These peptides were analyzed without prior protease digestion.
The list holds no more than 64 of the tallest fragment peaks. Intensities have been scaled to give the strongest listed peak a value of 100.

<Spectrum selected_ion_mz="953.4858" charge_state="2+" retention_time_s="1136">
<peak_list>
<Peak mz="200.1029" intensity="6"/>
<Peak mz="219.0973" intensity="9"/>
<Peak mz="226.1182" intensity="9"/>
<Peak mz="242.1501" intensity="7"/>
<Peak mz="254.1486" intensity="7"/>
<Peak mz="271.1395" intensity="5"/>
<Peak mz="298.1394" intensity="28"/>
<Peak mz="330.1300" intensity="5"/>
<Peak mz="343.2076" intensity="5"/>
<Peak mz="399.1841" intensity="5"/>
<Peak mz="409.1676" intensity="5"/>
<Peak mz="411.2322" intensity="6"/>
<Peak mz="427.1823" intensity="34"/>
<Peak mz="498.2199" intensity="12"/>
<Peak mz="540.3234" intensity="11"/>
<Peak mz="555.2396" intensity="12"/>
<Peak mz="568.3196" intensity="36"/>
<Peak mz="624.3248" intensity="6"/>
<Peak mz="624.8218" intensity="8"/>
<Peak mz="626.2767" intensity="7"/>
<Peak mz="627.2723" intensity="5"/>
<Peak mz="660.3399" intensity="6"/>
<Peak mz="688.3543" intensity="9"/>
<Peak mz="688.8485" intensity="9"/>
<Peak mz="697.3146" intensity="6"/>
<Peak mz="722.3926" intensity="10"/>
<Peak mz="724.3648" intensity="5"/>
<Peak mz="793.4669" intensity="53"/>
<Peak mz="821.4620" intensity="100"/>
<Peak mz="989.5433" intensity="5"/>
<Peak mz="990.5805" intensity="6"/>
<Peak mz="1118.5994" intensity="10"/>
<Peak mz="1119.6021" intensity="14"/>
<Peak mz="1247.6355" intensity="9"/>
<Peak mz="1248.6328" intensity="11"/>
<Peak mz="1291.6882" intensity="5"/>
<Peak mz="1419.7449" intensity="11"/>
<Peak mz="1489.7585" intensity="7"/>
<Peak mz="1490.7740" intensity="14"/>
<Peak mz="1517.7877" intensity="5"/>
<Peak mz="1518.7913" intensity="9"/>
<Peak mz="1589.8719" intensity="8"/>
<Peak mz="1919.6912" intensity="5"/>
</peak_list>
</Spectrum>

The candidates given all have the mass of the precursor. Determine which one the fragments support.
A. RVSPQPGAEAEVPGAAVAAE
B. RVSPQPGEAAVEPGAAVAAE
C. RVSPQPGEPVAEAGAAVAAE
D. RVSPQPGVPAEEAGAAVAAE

D, i.e. RVSPQPGVPAEEAGAAVAAE. Matching the b and y ions to the spectrum gives 6 for A, 6 for B, 9 for C and 11 for D.

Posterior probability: 99%
Identified fragments: 200.1029 -> internal AGA, 219.0973 -> y2+, 242.1501 -> internal AAV, 254.1486 -> internal PGV, 271.1395 -> internal AGAA, 298.1394 -> internal PAE, 330.1300 -> internal AEE, 343.2076 -> b3+, 427.1823 -> internal PAEE, 498.2199 -> internal PAEEA, 540.3234 -> a5+, 555.2396 -> internal PAEEAG, 568.3196 -> b5+, 624.3248 -> b12++, 624.8218 -> b12++ 13C, 688.3543 -> b14++, 722.3926 -> b7+, 793.4669 -> a8+, 821.4620 -> b8+, 989.5433 -> b10+, 1118.5994 -> b11+, 1247.6355 -> b12+, 1248.6328 -> b12+ 13C, 1517.7877 -> b16+, 1518.7913 -> b16+ 13C